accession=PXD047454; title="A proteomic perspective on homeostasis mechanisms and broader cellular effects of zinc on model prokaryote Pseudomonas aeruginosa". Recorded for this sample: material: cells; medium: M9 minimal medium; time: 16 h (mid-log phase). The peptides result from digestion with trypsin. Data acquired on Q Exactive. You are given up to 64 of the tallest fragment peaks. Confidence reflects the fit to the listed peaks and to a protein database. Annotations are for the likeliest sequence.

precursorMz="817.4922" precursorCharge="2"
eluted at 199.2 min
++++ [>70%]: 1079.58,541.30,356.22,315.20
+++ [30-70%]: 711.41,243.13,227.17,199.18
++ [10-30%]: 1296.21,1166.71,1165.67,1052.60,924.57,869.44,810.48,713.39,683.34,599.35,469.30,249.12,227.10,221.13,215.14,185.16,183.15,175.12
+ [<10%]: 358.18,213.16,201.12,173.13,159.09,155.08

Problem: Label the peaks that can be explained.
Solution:
315.20 y(3) +PAK
541.30 y(5) +PE
711.41 y(7) +GI
810.48 y(8) +V
1052.60 y(10) +EL
227.17 b(2) +IL
356.22 b(3) +E
469.30 b(4) +L
201.12 y(2)-NH3
199.18 a(2)
185.16 LV-CO internal
213.16 LV internal
215.14 LE-CO internal
227.10 PE internal
243.13 LE internal

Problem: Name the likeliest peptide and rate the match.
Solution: ILELLELVGIPEPAK
Match probability: 0.99
Competing matches: none